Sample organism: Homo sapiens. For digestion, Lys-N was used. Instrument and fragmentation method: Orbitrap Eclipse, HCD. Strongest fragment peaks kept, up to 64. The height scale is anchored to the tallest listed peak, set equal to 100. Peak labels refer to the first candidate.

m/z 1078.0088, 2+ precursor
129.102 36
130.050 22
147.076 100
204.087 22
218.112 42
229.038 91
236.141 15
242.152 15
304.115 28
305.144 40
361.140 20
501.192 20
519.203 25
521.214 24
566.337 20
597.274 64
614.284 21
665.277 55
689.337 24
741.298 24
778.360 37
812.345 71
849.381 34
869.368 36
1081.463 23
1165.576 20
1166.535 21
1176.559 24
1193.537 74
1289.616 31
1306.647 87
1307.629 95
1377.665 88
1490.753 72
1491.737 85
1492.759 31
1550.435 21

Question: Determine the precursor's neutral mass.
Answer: 2154.003 Da = 2 × (m/z − 1.00728).

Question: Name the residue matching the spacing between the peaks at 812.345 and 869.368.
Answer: The residue mass of glycine (G) is 57.021, which matches the gap of 57.023.

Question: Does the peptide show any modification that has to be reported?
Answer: Yes. What should be reported: carbamidomethylation on C4.

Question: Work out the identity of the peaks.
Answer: 147.08 [y1 +Q], 218.11 [y2 +A], 305.14 [y3 +S], 521.21 [y5 +SE], 665.28 [y7 +GS], 778.36 [y8 +I], 849.38 [y9 +A], 741.30 [b6], 812.35 [b7 +A], 869.37 [b8 +G], 1193.54 [b11 +PNL], 597.27 [b11^2], 1306.65 [b12 +I], 1377.67 [b13 +A], 689.34 [b13^2], 1490.75 [b14 +I], 130.05 [y1-NH3], 1289.62 [b12-NH3], 242.15 [int. AIG], 304.12 [int. SSE]

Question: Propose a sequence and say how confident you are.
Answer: KSFC[Carbamidomethyl]SMAGPNLIAIGSSESAQ (0.99)

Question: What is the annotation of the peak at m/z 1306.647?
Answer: m/z 1306.647: b12, the first 12 residues (KSFCSMAGPNLI), charge 1+.

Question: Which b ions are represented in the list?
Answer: b6, b7, b8, b11, b12, b13 and b14.